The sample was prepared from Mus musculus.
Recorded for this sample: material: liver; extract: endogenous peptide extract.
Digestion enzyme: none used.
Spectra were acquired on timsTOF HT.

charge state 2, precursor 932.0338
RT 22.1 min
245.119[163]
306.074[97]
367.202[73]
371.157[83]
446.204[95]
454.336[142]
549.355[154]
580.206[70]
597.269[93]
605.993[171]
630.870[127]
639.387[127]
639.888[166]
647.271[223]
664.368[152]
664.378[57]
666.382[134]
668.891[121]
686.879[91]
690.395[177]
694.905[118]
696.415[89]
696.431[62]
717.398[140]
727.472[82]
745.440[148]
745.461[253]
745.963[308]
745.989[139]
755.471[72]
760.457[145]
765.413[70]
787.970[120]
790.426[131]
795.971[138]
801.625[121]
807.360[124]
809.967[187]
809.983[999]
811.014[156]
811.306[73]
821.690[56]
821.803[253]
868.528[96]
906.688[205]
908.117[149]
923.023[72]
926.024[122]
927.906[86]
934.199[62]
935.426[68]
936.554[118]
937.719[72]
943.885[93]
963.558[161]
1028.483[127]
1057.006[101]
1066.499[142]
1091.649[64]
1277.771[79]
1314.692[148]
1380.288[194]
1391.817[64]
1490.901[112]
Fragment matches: y12 (1314.692); y14++ +HK (790.426); b5 (549.355); b6 +D (664.378); b7 +T (765.413); b9 +VV (963.558); b10 +K (1091.649); b12 +SV (1277.771); b12++ (639.387); b14++ +IV (745.461); b15++ +E (809.983); b12-NH3++ (630.870); precursor-H2O++ (923.023); b12++ M+1 (639.888); b14++ M+1 (745.963)
Best candidate: ALVHKDTVVKSVIVEPE
Confidence in the match: high, 99%
Chemical formula: C84H143N21O26
Protein's organism: Mus musculus